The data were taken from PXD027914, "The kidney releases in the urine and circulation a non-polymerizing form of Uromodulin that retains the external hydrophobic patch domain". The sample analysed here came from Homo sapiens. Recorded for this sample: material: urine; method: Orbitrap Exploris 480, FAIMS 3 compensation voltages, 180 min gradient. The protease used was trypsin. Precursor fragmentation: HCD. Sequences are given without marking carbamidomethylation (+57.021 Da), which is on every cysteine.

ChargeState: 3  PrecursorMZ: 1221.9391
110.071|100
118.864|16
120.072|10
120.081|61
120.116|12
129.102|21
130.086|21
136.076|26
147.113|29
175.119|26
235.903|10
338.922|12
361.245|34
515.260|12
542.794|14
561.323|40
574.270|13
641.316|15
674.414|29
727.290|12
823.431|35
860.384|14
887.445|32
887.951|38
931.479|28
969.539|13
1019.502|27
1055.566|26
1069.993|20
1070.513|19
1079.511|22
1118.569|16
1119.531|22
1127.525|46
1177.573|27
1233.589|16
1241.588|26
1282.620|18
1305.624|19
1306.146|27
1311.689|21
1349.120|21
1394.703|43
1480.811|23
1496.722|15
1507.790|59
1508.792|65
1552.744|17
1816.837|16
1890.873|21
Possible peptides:
- VNGGYSGLRDVYLLHESYDDVQQSFFLAETLK: 90%
Modified residues: none; Monoisotopic mass: 3662.7893 Da; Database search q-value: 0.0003; Precursor neutral mass: 3662.795 Da; Residues whose order the peaks leave open: V1-D10, H15-E16, S17-D19, S24-F26, A28-E29, T30-L31
Assigned peaks:
ion	m/z
imm. H	110.07
imm. F	120.08
y1-H2O	129.10
y1-NH3	130.09
imm. Y	136.08
y1	147.11
y3	361.25
y5	561.32
b12²⁺	641.32
y6	674.41
b16²⁺	887.45
b16²⁺ iso1	887.95
b10	1019.50
y9	1055.57
b19²⁺	1069.99
y18-NH3²⁺	1070.51
b11	1118.57
b20²⁺	1127.53
y11	1311.69
b13	1394.70
b14	1507.79
b14 iso1	1508.79